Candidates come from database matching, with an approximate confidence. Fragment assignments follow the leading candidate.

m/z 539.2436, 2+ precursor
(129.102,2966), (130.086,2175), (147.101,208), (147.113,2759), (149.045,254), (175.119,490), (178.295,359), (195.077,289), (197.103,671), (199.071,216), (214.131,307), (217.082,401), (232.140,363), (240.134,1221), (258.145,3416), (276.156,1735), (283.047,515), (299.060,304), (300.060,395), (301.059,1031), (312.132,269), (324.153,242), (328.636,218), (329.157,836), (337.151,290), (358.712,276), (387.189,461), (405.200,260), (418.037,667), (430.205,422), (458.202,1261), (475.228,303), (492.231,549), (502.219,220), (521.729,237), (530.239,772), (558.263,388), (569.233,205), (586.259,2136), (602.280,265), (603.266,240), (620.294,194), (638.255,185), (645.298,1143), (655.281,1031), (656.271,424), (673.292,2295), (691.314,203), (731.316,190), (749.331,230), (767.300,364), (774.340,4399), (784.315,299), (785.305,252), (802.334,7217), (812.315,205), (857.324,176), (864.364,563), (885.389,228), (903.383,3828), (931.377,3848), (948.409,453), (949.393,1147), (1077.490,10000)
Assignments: {"y1": 147.113, "y2": 276.156, "y3": 405.200, "y4": 492.231, "y5": 620.294, "y6": 749.331, "y7": 864.364, "b2": 214.131, "b3": 329.157, "b4": 458.202, "b5": 586.259, "b6": 673.292, "b6^2": 337.151, "b7": 802.334, "b8": 931.377, "y1-H2O": 129.102, "y1-NH3": 130.086, "y2-H2O": 258.145, "y3-H2O": 387.189, "y5-H2O": 602.280, "y5-NH3": 603.266, "y6-H2O": 731.316, "y8-NH3^2": 502.219, "b2-NH3": 197.103, "b3-NH3": 312.132, "b5-NH3": 569.233, "b6-H2O": 655.281, "b6-NH3": 656.271, "b6-NH3^2": 328.636, "b7-H2O": 784.315, "b7-NH3": 785.305, "a4": 430.205, "a5": 558.263, "a6": 645.298, "a7": 774.340, "a8": 903.383, "precursor-H2O^2": 530.239, "precursor": 1077.490, "int SE-H2O": 199.071, "int SE": 217.082}
What it could be:
- GRDEQSEEK (99%)
Modifications: none
Formula: C41H68N14O20
Calculated mass: 1076.4734 Da
Precursor error: -0.7 ppm
Matched intensity: 85%
Backbone bonds with an ion: 7 of 8
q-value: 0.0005
Observed mass: 1076.473 Da

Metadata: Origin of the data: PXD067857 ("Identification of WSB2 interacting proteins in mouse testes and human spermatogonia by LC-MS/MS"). The study's record names Homo sapiens and Mus musculus. The sample: material: testis lysate; treatment: anti-WSB2 pull-down. The peptides result from digestion with trypsin. Mass spectrometer: Orbitrap Fusion Lumos. Fragment m/z values are singly charged equivalents where a charge could be assigned, and as recorded otherwise.